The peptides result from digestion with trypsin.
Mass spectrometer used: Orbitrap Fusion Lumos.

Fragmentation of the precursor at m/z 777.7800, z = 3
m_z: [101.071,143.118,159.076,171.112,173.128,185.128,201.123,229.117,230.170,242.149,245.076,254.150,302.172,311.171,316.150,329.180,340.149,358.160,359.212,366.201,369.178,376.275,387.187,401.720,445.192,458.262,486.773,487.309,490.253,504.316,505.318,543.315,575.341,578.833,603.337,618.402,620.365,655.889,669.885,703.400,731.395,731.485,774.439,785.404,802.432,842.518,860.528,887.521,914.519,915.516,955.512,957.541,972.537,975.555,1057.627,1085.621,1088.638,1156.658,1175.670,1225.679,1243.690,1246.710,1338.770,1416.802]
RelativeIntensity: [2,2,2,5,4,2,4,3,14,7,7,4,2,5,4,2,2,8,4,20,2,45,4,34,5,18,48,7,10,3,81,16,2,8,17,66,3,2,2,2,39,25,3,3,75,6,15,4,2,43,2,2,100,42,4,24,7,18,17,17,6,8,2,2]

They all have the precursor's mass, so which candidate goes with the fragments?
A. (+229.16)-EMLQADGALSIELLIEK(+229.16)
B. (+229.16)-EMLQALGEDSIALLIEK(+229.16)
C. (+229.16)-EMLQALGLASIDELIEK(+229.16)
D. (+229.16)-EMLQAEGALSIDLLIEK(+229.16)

C ((+229.16)-EMLQALGLASIDELIEK(+229.16)). Matched b and y ions stand at 10 for A, 12 for B, 20 for C and 9 for D.

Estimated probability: 0.99
Annotation: 101.071 immonium Q, 143.118 LG-CO internal, 159.076 AS internal, 171.112 LG internal, 173.128 SI-CO internal, 185.128 AL internal, 201.123 SI internal, 229.117 ID internal, 230.170 cleaved tag, 242.149 LQ internal, 245.076 DE internal, 316.150 SID internal, 329.180 GLAS internal, 340.149 IDE-H2O internal, 358.160 IDE internal, 359.212 b1, 376.275 y1, 387.187 ASID internal, 445.192 SIDE internal, 487.309 y2-H2O, 490.253 b2, 505.318 y2, 575.341 a3, 603.337 b3, 618.402 y3, 703.400 a4, 731.395 b4, 731.485 y4, 774.439 a5, 785.404 b5-NH3, 802.432 b5, 842.518 y5-H2O, 860.528 y5, 887.521 a6, 915.516 b6, 955.512 b7-NH3, 957.541 y6-H2O, 972.537 b7, 975.555 y6, 1057.627 a8, 1085.621 b8, 1088.638 y7, 1156.658 b9, 1175.670 y8, 1225.679 b10-H2O, 1243.690 b10, 1246.710 y9, 1338.770 b11-H2O, 1416.802 y11